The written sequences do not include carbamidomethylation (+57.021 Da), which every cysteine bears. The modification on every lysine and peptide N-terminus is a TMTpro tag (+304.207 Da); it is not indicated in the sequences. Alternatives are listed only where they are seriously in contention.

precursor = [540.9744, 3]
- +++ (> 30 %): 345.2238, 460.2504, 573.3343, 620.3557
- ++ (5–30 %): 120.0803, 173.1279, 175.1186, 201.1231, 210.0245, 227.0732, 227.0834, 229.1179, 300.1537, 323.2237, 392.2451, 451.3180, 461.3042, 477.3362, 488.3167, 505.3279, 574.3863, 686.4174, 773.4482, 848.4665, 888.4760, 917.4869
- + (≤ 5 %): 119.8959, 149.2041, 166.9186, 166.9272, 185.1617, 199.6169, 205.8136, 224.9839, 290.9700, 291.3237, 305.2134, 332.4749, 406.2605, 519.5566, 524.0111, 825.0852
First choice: SLDLDSIIDAVR (prob. 99%)
Modifications: only the fixed ones | Formula: C64[13C]7H122N16[15N]2O24 | Calculated monoisotopic mass: 1619.9055 Da | Precursor error: -2.5 ppm | Share of listed intensity explained: 73% | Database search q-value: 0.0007 | Order not shown by the fragments: A10-V11
Peak annotations:
175.1186: y_1
345.2238: y_3
460.2504: y_4
573.3343: y_5
686.4174: y_6
773.4482: y_7
888.4760: y_8
392.2451: b_1
505.3279: b_2
620.3557: b_3
848.4665: b_5
917.4869: b_6-H2O
477.3362: a_2
173.1279: SI-CO internal
201.1231: SI internal
229.1179: LD internal
300.1537: IDA internal
305.2134: whole tag

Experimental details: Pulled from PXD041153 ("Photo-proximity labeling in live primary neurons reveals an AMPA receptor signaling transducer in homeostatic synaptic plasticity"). The biological material was derived from Rattus norvegicus. The sample: material: primary neurons. The proteins had been digested by trypsin. The mass spectrometer was Orbitrap Exploris 480. These are deconvoluted peaks, so an ion of higher charge, the precursor included, can appear at its 1+ m/z.